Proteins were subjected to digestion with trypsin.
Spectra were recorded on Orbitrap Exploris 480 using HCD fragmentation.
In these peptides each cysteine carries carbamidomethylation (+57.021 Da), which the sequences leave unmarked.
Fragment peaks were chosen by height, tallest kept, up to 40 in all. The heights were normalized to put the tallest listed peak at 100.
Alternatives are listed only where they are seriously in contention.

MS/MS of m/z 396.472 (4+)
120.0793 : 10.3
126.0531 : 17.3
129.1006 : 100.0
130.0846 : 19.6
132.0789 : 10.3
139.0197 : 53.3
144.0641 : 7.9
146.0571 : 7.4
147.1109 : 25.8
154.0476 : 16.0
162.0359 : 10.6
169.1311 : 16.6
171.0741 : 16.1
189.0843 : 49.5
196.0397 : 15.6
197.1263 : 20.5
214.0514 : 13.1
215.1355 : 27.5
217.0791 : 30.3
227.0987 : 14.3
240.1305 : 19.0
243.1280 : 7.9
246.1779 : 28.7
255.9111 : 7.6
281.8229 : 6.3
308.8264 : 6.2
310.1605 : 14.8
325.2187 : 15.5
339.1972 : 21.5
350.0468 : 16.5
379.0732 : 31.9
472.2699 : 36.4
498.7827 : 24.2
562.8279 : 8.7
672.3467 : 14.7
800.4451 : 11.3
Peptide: SELEKPVKAEPEVK
Confidence: almost certain, 99%
Theoretical neutral mass: 1581.8614 Da | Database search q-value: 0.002 | Stretches of unproven order: S1-E2, L3-E4, P6-V7, A9-E10, P11-E12
Peak identities: 129.10 [y1-18]; 130.08 [y1-17]; 147.11 [y1]; 189.08 [a2]; 217.08 [b2]; 246.18 [y2]; 325.22 [internal KPV]; 472.27 [y4]; 498.78 [y9^2]; 562.83 [y10^2]; 672.35 [y6]; 800.45 [y7]